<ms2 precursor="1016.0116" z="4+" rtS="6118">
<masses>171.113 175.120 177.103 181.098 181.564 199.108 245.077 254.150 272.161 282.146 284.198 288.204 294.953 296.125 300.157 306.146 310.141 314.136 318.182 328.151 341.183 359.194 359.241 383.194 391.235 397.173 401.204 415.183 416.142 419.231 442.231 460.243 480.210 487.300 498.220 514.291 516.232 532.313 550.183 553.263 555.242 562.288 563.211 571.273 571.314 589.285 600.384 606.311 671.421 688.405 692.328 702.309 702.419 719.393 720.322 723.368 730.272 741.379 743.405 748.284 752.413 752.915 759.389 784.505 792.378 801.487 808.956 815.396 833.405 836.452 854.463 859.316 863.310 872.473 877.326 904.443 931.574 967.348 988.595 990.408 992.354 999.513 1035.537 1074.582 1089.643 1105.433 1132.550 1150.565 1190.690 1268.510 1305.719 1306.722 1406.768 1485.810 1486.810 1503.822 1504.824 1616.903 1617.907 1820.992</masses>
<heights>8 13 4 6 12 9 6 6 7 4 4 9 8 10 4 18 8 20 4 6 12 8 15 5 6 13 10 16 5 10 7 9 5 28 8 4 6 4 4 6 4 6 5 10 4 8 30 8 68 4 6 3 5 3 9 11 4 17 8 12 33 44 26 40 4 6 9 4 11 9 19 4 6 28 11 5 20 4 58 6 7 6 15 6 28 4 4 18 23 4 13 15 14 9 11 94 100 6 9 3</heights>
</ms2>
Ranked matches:
  STK(ac)TEK(ac)LYDPTESSMDELTGFLPTDTTGFIAIQAIR, very likely
Formula: C179H282N42O63S
Monoisotopic mass: 4059.9875 Da
Error: +7.3 ppm
Intensity explained: 81%
From protein: Argininosuccinate synthase (ARG1, P22768)
Position in protein: 368-403
Observed mass: 4060.017 Da
Fragment matches: PT-CO internal at 171.113, y1 at 175.120, PT-H2O internal at 181.098, PT internal at 199.108, DE internal at 245.077, TK(ac)-H2O internal at 254.150, TK(ac) internal at 272.161, EK(ac)-H2O internal at 282.146, K(ac)L internal at 284.198, y2 at 288.204, DPT-H2O internal at 296.125, EK(ac) internal at 300.157, TGF internal at 306.146, PTE-H2O internal at 310.141, DPT internal at 314.136, GFL internal at 318.182, PTE internal at 328.151, b3-H2O at 341.183, b3 at 359.194, y3 at 359.241, K(ac)TE-H2O internal at 383.194, K(ac)TE internal at 401.204, PTES internal at 415.183, LTGF internal at 419.231, b4-H2O at 442.231, b4 at 460.243, y4 at 487.300, TEK(ac)L internal at 514.291, PTDTT internal at 516.232, K(ac)LYD internal at 562.288, b5-H2O at 571.273, K(ac)TEK(ac) internal at 571.314, b5 at 589.285, y5 at 600.384, y6 at 671.421, b6-H2O at 741.379, y14-H2O 2+ at 743.405, y14 2+ at 752.413, y14 2+ iso1 at 752.915, b6 at 759.389, y7 at 784.505, y15 2+ at 808.956, b7-H2O at 854.463, b7 at 872.473, y8 at 931.574, y9 at 988.595, b8 at 1035.537, y10 at 1089.643, b9-H2O at 1132.550, b9 at 1150.565, y11 at 1190.690, y12 at 1305.719, y12 iso1 at 1306.722, y13 at 1406.768, y14-H2O at 1485.810, y14-H2O iso1 at 1486.810, y14 at 1503.822, y14 iso1 at 1504.824, y15 at 1616.903, y15 iso1 at 1617.907, y17 at 1820.992

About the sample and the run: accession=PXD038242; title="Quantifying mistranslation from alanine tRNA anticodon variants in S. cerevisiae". Species sampled: Saccharomyces cerevisiae. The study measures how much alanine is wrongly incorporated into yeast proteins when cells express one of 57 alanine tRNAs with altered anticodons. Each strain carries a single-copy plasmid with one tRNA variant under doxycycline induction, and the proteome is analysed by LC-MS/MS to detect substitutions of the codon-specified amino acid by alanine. Experimental condition: material: cells; medium: medium lacking leucine and uracil. Digestion was done with trypsin. Acquisition: HCD on Orbitrap Eclipse.